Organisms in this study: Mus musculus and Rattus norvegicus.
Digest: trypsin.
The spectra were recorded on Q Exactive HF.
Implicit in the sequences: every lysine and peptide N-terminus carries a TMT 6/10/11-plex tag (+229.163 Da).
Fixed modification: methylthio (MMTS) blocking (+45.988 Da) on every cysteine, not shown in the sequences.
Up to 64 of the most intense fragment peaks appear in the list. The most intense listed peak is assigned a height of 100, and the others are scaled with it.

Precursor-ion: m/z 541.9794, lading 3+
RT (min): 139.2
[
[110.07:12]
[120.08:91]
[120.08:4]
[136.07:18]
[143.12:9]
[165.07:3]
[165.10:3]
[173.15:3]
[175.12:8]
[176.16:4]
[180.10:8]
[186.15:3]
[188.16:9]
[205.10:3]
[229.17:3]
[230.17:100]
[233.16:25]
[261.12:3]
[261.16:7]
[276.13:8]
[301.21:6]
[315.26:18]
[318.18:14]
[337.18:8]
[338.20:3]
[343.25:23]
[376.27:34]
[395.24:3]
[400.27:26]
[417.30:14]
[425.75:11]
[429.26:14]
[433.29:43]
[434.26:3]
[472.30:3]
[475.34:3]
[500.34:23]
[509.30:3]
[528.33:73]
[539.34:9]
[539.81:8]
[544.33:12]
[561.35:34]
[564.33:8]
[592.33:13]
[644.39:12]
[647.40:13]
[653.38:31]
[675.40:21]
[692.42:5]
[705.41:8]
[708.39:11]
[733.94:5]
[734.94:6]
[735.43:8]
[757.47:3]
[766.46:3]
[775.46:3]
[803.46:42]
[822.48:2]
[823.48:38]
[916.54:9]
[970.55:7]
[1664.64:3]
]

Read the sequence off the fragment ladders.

For precursor m/z 541.9794 and charge 3+: neutral mass 1622.916 Da.

y-ion ladder, read starting at the C-terminus, from H2O plus a proton (19.018):
y1 376.27: +357.25 = K(+229.16)
y2 433.29: +57.02 = G
y3 561.35: +128.06 = Q
y4 708.39: +147.04 = M(+15.99)
Last y -> MH+ (whole peptide): 915.53 = a stretch that the mass alone does not identify

Take a proton (1.007) as the start and read the b series from the N-terminus:
b1 343.25: +342.24 = L/I with the terminal +229.16
b2 400.27: +57.02 = G
b3 528.33: +128.06 = Q
b4 675.40: +147.07 = F
b5 803.46: +128.06 = Q
b6 916.54: +113.08 = L/I

The peptide assignment is IGQFQLM(+15.99)QGK, for which the calculated mass is 1622.922 Da. Note that the steps do not separate L from I.

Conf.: near certain, 99%
Interpreted peaks:
376.27  y1+
433.29  y2+
561.35  y3+
708.39  y4+
343.25  b1+
400.27  b2+
528.33  b3+
675.40  b4+
803.46  b5+
916.54  b6+
544.33  y3-NH3+
644.39  y4-CH4SO+
757.47  y5-CH4SO+
315.26  a1+
500.34  a3+
647.40  a4+
775.46  a5+
261.12  LM(+15.99) internal
276.13  QF internal
120.08  imm(F)
230.17  tag ion